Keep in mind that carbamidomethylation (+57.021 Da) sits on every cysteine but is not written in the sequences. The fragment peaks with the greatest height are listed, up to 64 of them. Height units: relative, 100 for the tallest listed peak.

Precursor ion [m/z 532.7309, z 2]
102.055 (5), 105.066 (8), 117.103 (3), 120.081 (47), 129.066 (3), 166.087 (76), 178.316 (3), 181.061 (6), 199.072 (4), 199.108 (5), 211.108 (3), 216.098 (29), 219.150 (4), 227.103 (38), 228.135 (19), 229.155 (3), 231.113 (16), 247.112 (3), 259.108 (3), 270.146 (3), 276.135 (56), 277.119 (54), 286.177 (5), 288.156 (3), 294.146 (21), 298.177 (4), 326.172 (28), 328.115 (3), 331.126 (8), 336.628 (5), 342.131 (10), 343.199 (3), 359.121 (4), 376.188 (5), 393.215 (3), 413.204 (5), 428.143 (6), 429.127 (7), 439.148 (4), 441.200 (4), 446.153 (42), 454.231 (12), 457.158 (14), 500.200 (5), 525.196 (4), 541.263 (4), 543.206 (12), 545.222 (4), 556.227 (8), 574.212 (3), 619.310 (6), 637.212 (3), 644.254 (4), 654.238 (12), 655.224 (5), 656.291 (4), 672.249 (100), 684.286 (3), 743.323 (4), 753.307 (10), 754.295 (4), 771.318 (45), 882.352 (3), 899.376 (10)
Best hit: SQDDPEVQF
Assignment confidence: 98%
Close rivals: -
Modified residues: none
Calculated monoisotopic mass: 1063.4458 Da
Precursor mass error: +1.3 ppm
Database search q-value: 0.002
Termini: one end was not made by the enzyme
Stretches of unproven order: S1-Q2
Explained peaks:
immonium E	102.055
immonium F	120.081
y(1)	166.087
b(2)-17	199.072
int. PE-28	199.108
b(2)	216.098
int. PE	227.103
int. VQ	228.135
y(2)-18	276.135
y(2)-17	277.119
y(2)	294.146
int. PEV	326.172
int. DDP	328.115
b(3)	331.126
int. DPE	342.131
int. QDD	359.121
y(3)-17	376.188
y(3)	393.215
b(4)-18	428.143
b(4)-17	429.127
int. DPEV	441.200
b(4)	446.153
int. PEVQ	454.231
int. DDPE	457.158
b(5)-18	525.196
b(5)	543.206
y(5)	619.310
a(6)	644.254
b(6)-18	654.238
b(6)-17	655.224
b(6)	672.249
a(7)	743.323
b(7)-18	753.307
b(7)-17	754.295
b(7)	771.318
b(8)-17	882.352
b(8)	899.376

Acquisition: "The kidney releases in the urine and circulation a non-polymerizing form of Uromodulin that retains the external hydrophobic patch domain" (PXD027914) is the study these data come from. Species: Homo sapiens. Experimental condition: method: Orbitrap Fusion Lumos, chymotrypsin digest, EThcD. Proteins were digested with chymotrypsin. Fragmentation by HCD.